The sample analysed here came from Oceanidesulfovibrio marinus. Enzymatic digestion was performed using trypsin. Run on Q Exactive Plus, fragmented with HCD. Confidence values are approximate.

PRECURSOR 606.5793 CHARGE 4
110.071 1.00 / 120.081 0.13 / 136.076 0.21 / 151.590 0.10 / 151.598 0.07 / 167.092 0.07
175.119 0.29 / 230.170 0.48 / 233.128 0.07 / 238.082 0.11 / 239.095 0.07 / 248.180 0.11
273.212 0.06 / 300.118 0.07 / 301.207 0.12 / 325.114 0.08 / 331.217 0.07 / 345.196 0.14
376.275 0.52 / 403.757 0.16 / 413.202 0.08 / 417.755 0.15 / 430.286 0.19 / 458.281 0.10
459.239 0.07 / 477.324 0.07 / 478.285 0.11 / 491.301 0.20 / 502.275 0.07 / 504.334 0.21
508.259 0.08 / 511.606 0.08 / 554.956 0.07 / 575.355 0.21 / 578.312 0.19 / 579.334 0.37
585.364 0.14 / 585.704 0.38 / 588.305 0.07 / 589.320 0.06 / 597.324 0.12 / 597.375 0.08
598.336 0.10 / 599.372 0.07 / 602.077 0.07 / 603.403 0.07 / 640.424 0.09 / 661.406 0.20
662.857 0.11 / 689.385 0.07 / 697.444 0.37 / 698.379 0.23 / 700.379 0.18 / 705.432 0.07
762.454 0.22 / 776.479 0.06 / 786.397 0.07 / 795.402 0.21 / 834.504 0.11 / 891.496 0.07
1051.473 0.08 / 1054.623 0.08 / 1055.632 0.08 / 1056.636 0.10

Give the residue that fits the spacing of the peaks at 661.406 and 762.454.
Observed 101.048, residue mass 101.048, matched to threonine (T).

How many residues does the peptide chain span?
18 residues long.

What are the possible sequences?
[TMT6plex]-TVPLGHPYTEAHETGLDK[TMT6plex]
Confidence in the match: 99%
Other contenders: none found

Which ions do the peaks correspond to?
immonium H (110.071); immonium Y (136.076); cleaved tag (230.170); b1 (331.217); y1 (376.275); b6²⁺ (417.755); b2 (430.286); y2 (491.301); internal PLGHP (502.275); b12³⁺ (511.606); b14³⁺ (588.305); b9²⁺ (598.336); p-H2O⁴⁺ (602.077); b4 (640.424); y4 (661.406); b10²⁺ (662.857); b5 (697.444); b11²⁺ (698.379); y5 (762.454); y12-H2O²⁺ (786.397); y12²⁺ (795.402); b6 (834.504); y6 (891.496)

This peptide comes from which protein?
Hydrogenase iron-sulfur subunit (E8L03_09640, A0ABX6NEY9), residues 191 to 208 (shared; other genes: 1).

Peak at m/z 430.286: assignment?
That peak, m/z 430.286, is b2: the first 2 residues (TV), charge 1+.

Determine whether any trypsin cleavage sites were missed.
Count: 0.

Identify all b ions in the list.
b1, b2, b4, b5, b6, b9, b10, b11, b12 and b14.